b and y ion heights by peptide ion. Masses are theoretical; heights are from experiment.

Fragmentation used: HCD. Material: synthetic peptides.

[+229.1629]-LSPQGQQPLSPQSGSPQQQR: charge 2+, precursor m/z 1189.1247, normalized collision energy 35
1947.963 <254> (y18)
1850.910 <36> (y17)
1722.852 <164> (y16)
1721.902 <54> (b15)
1665.830 <36> (y15)
1634.870 <18> (b14)
1577.849 <18> (b13)
1537.772 <164> (y14)
1490.816 <36> (b12)
1409.713 <999> (y13)
1312.660 <73> (y12)
1265.705 <309> (b10)
1199.576 <381> (y11)
1178.673 <200> (b9)
1112.544 <836> (y10)
1065.589 <36> (b8)
1018.001 <18> (y19++)
1015.492 <36> (y9)
974.485 <73> (y18++)
968.536 <636> (b7)
887.433 <164> (y8)
840.478 <381> (b6)
800.401 <127> (y7)
743.379 <73> (y6)
712.419 <109> (b5)
656.347 <254> (y5)
655.398 <200> (b4)
431.236 <54> (y3)
430.286 <599> (b2)
343.254 <436> (b1)
303.178 <54> (y2)
175.119 <145> (y1)

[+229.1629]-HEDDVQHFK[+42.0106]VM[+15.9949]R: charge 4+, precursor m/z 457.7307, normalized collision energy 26
953.453 <240> (b6)
875.456 <40> (y6)
825.394 <130> (b5)
753.881 <30> (b10++)
738.397 <300> (y5)
731.343 <130> (y11++)
726.326 <150> (b4)
704.346 <70> (b9++)
666.822 <390> (y10++)
619.294 <70> (b8++)
611.299 <50> (b3)
609.308 <430> (y9++)
591.328 <340> (y4)
551.795 <270> (y8++)
545.759 <380> (b7++)
502.261 <230> (y7++)
496.272 <70> (b2)
487.898 <30> (y11+++)
477.230 <350> (b6++)
469.900 <390> (b9+++)
438.231 <320> (y6++)
421.223 <300> (y3)
413.201 <260> (b5++)
369.702 <460> (y5++)
367.229 <999> (b1)
364.175 <490> (b7+++)
363.666 <639> (b4++)
322.154 <90> (y2)
306.153 <859> (b3++)
296.168 <30> (y4++)
248.639 <330> (b2++)
184.118 <320> (b1++)
175.119 <110> (y1)

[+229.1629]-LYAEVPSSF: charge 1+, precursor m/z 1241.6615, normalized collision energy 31
1076.583 <10> (b8)
989.551 <20> (b7)
902.518 <10> (b6)
805.466 <450> (b5)
706.397 <999> (b4)
577.355 <140> (b3)
506.318 <120> (b2)
437.203 <40> (y4)
343.254 <100> (b1)

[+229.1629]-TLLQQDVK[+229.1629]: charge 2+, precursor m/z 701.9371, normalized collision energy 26
1072.656 <240> (y7)
1027.599 <180> (b7)
959.572 <280> (y6)
928.530 <889> (b6)
846.488 <360> (y5)
813.503 <140> (b5)
718.430 <270> (y4)
685.445 <260> (b4)
590.371 <180> (y3)
557.386 <380> (b3)
475.344 <999> (y2)
444.302 <340> (b2)
376.276 <320> (y1)
331.218 <270> (b1)

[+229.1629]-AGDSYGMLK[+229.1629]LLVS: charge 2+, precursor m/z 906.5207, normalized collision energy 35
1511.834 <10> (y12)
1339.786 <70> (y10)
1252.754 <20> (y9)
1089.690 <50> (y8)
1032.669 <20> (y7)
1024.497 <110> (b8)
911.413 <150> (b7)
901.628 <50> (y6)
853.999 <400> (b12++)
804.465 <919> (b11++)
788.544 <90> (y5)
780.373 <90> (b6)
747.923 <929> (b10++)
723.351 <90> (b5)
691.381 <999> (b9++)
560.288 <120> (b4)
473.256 <819> (b3)
358.229 <70> (b2)
301.207 <200> (b1)
205.118 <10> (y2)

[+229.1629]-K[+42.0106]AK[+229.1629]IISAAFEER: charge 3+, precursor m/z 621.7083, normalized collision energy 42
1141.771 <30> (b6)
1035.547 <140> (y9)
922.463 <210> (y8)
845.003 <80> (b11++)
828.571 <30> (b3)
809.379 <290> (y7)
780.482 <110> (b10++)
732.425 <180> (y11++)
722.347 <100> (y6)
715.960 <150> (b9++)
696.906 <60> (y10++)
651.310 <100> (y5)
642.426 <759> (b8++)
606.908 <609> (b7++)
580.273 <70> (y4)
571.389 <480> (b6++)
527.873 <330> (b5++)
471.331 <539> (b4++)
433.204 <50> (y3)
414.789 <470> (b3++)
400.276 <420> (b1)
304.162 <969> (y2)
175.119 <999> (y1)

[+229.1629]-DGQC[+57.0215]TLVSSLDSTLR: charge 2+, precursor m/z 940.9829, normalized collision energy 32
1706.847 <50> (b14)
1593.763 <30> (b13)
1536.769 <250> (y14)
1492.715 <40> (b12)
1479.747 <30> (y13)
1405.683 <390> (b11)
1351.689 <120> (y12)
1290.656 <40> (b10)
1191.658 <110> (y11)
1177.572 <50> (b9)
1003.508 <390> (b7)
977.526 <170> (y9)
904.440 <360> (b6)
878.458 <260> (y8)
791.356 <180> (b5)
704.394 <40> (y6)
690.308 <130> (b4)
591.310 <60> (y5)
530.277 <190> (b3)
476.283 <999> (y4)
402.219 <80> (b2)
389.251 <30> (y3)
345.197 <370> (b1)
288.203 <70> (y2)
175.119 <290> (y1)

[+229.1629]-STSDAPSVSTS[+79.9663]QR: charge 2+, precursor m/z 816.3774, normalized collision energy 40
1061.531 <70> (b9)
974.499 <110> (b8)
875.431 <190> (b7)
788.399 <30> (b6)
691.346 <390> (b5)
620.309 <999> (b4)
505.282 <60> (b3)
418.250 <120> (b2)
317.202 <190> (b1)
303.178 <140> (y2)
175.119 <320> (y1)